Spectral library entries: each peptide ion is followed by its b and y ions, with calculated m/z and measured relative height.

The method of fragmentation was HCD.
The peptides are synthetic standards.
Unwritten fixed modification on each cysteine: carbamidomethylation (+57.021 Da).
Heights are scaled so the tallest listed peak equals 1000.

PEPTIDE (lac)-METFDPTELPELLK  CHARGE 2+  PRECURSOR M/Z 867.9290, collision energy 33
[1531.789,52] [y13]
[1402.746,75] [y12]
[1301.699,203] [y11]
[1154.630,375] [y10]
[1039.603,1000] [y9]
[942.551,73] [y8]
[841.503,89] [y7]
[712.460,223] [y6]
[599.376,707] [y5]
[577.819,11] [y10(2+)]
[520.305,80] [y9(2+)]
[502.324,20] [y4]
[373.281,77] [y3]
[260.197,72] [y2]
[147.113,100] [y1]

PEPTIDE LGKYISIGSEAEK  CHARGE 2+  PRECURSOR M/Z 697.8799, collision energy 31
[1281.668,20] [y12]
[1248.647,20] [b12]
[1224.647,20] [y11]
[1119.604,20] [b11]
[1096.552,630] [y10]
[1048.567,20] [b10]
[933.489,710] [y9]
[832.493,10] [b8]
[820.405,1000] [y8]
[775.471,60] [b7]
[733.373,240] [y7]
[662.387,100] [b6]
[641.338,210] [y12(2+)]
[620.289,470] [y6]
[612.827,300] [y11(2+)]
[575.355,300] [b5]
[563.267,90] [y5]
[476.235,50] [y4]
[462.271,760] [b4]
[347.193,140] [y3]
[299.208,280] [b3]
[276.155,80] [y2]
[171.113,40] [b2]
[147.113,130] [y1]

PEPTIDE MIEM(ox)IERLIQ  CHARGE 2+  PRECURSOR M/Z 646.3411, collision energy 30
[1160.634,60] [y9]
[1145.606,370] [b9]
[1047.550,630] [y8]
[1032.522,420] [b8]
[919.438,210] [b7]
[918.508,290] [y7]
[771.472,350] [y6]
[658.388,410] [y5]
[580.821,20] [y9(2+)]
[529.346,150] [y4]
[524.279,40] [y8(2+)]
[521.210,120] [b4]
[516.764,140] [b8(2+)]
[460.222,690] [b7(2+)]
[386.240,20] [y6(2+)]
[374.174,160] [b3]
[260.160,260] [y2]
[245.132,440] [b2]
[147.076,1000] [y1]

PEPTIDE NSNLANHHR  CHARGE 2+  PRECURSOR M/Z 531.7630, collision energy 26
[888.407,240] [b8]
[861.444,410] [y7]
[751.348,210] [b7]
[747.401,470] [y6]
[634.317,1000] [y5]
[563.280,600] [y4]
[500.246,100] [b5]
[474.742,500] [y8(2+)]
[449.237,280] [y3]
[431.226,490] [y7(2+)]
[429.209,250] [b4]
[374.204,40] [y6(2+)]
[316.125,330] [b3]
[312.178,450] [y2]
[202.082,450] [b2]
[175.119,430] [y1]

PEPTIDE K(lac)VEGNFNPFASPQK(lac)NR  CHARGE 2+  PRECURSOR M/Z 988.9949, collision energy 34
[1677.798,146] [y14]
[1548.755,132] [y13]
[1377.691,135] [y11]
[1230.623,269] [y10]
[1116.580,1000] [y9]
[1019.527,67] [y8]
[872.458,249] [y7]
[801.421,408] [y6]
[747.367,58] [b6]
[714.389,418] [y5]
[429.234,132] [b3]
[300.192,193] [b2]
[289.162,80] [y2]
[175.119,275] [y1]

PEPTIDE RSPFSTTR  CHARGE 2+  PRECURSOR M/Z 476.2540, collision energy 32
[795.400,770] [y7]
[777.389,270] [b7]
[708.367,960] [y6]
[676.341,240] [b6]
[611.315,160] [y5]
[575.294,190] [b5]
[488.262,210] [b4]
[464.246,140] [y4]
[398.203,60] [y7(2+)]
[354.687,100] [y6(2+)]
[276.167,50] [y2]
[244.140,240] [b2]
[175.119,1000] [y1]

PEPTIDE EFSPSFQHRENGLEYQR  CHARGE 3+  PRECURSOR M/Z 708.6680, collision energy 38
[1008.474,214] [y8]
[997.977,18] [y16(2+)]
[924.443,589] [y15(2+)]
[880.927,1000] [y14(2+)]
[879.432,161] [y7]
[832.400,929] [y13(2+)]
[788.884,554] [y12(2+)]
[765.389,143] [y6]
[715.350,357] [y11(2+)]
[708.367,214] [y5]
[651.321,393] [y10(2+)]
[595.283,143] [y4]
[582.791,196] [y9(2+)]
[466.241,303] [y3]
[364.150,18] [b3]
[303.178,71] [y2]
[277.118,232] [b2]
[175.119,518] [y1]

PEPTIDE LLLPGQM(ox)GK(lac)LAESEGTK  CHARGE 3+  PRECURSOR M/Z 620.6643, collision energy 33
[1091.558,34] [y10]
[834.420,28] [y8]
[546.283,25] [y10(2+)]
[521.257,168] [y5]
[434.225,58] [y4]
[340.259,55] [b3]
[305.182,163] [y3]
[248.160,42] [y2]
[227.175,1000] [b2]
[147.113,130] [y1]

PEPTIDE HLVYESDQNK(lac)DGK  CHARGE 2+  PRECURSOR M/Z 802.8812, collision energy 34
[1354.612,111] [y11]
[1255.544,101] [y10]
[1092.480,83] [y9]
[963.438,65] [y8]
[876.406,41] [y7]
[761.379,56] [y6]
[642.325,61] [b5]
[633.320,73] [y5]
[519.277,124] [y4]
[513.282,55] [b4]
[350.219,236] [b3]
[319.161,108] [y3]
[251.150,1000] [b2]
[204.134,200] [y2]
[147.113,136] [y1]

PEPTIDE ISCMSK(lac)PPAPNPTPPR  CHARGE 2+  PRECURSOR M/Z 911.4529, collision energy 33
[1461.752,27] [y13]
[1330.711,85] [y12]
[1243.679,52] [y11]
[1043.563,1000] [y10]
[946.510,97] [y9]
[849.458,14] [y8]
[778.421,110] [y7]
[567.325,34] [y5]
[522.285,165] [y10(2+)]
[473.759,10] [y9(2+)]
[369.224,71] [y3]
[201.123,9] [b2]
[175.119,91] [y1]

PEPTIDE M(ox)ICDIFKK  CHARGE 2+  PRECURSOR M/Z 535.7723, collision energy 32
[923.502,140] [y7]
[810.418,1000] [y6]
[796.337,20] [b6]
[650.387,190] [y5]
[649.268,80] [b5]
[536.184,200] [b4]
[535.360,190] [y4]
[462.255,70] [y7(2+)]
[422.276,230] [y3]
[421.157,110] [b3]
[405.713,90] [y6(2+)]
[275.208,260] [y2]
[261.127,220] [b2]
[147.113,350] [y1]

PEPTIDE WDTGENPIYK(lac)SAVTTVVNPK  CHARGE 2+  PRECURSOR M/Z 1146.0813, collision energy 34
[1015.578,198] [y10]
[758.441,261] [y7]
[703.268,113] [b6]
[657.393,157] [y6]
[457.277,251] [y4]
[358.208,545] [y3]
[302.114,362] [b2]
[244.166,1000] [y2]
[147.113,498] [y1]